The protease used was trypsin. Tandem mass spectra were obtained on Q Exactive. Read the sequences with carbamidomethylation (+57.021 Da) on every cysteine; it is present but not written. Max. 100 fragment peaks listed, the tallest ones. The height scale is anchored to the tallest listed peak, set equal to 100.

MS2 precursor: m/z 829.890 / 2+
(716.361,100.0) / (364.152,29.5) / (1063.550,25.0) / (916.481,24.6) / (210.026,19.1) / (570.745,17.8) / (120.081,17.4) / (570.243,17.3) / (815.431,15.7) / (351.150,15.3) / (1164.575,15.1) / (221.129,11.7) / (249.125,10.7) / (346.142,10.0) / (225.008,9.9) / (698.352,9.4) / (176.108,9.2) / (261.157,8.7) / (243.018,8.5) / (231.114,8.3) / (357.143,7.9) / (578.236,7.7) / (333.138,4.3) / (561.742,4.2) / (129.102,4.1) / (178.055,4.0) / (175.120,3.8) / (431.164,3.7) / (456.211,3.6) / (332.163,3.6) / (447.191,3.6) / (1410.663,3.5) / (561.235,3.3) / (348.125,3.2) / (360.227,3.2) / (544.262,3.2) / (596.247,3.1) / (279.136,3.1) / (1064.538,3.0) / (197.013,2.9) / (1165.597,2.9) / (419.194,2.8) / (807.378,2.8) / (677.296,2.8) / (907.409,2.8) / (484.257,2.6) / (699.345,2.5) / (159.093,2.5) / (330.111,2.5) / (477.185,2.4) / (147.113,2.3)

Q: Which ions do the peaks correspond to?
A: 147.113 = y1 +K, 261.157 = y2 +N, 360.227 = y3 +V, 716.361 = y7, 815.431 = y8 +V, 916.481 = y9 +T, 1063.550 = y10 +F, 1410.663 = y13 +DMT, 249.125 = b2 +FT, 364.152 = b3 +D, 596.247 = b5 +MT, 129.102 = y1-H2O, 698.352 = y7-H2O, 231.114 = b2-H2O, 346.142 = b3-H2O, 477.185 = b4-H2O, 578.236 = b5-H2O, 221.129 = a2, 330.111 = internal TDM-H2O, 348.125 = internal TDM, 357.143 = internal PSGD, 456.211 = internal PSGDV, 120.081 = F immonium

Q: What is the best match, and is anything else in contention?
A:
- FTDMTFTVPSGDVNK: 0.99

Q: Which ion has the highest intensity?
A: m/z 716.361 = y7; the last 7 residues (PSGDVNK), charge 1+.

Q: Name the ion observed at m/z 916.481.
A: You are looking at y9 at m/z 916.481, which corresponds to the last 9 residues (TVPSGDVNK), charge 1+.